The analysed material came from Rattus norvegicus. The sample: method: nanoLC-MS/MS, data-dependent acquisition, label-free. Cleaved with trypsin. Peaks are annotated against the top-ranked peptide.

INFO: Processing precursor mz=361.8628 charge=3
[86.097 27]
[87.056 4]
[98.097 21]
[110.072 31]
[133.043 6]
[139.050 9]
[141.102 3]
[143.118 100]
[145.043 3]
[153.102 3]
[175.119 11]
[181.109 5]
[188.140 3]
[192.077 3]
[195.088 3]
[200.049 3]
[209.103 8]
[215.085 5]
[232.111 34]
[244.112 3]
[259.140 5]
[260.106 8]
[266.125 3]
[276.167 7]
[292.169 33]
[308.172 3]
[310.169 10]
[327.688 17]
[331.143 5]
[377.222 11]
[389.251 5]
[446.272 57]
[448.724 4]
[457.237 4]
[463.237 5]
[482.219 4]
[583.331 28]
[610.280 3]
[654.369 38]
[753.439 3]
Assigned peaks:
immonium L/I 86.10
immonium H 110.07
immonium C(cam) 133.04
a1 143.12
y1 175.12
internal AH-CO 181.11
internal HG 195.09
internal AH 209.10
internal C(cam)V-CO 232.11
y2-NH3 259.14
internal C(cam)V 260.11
internal AHG 266.13
y2 276.17
y5++ 292.17
internal VAH 308.17
y6++ 327.69
b2 331.14
y7++ 377.22
y3 389.25
y4 446.27
y8-NH3++ 448.72
y8++ 457.24
y5 583.33
y6 654.37
y7 753.44
ID: (cam)-LC(cam)VAHGITR 85%
Mods: carbamidomethylation on the N-terminus and carbamidomethylation on C2
Precursor mass error: +1.0 ppm
Explained intensity: 85%
Backbone bonds with an ion: 8 of 8
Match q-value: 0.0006
Order not shown by the fragments: none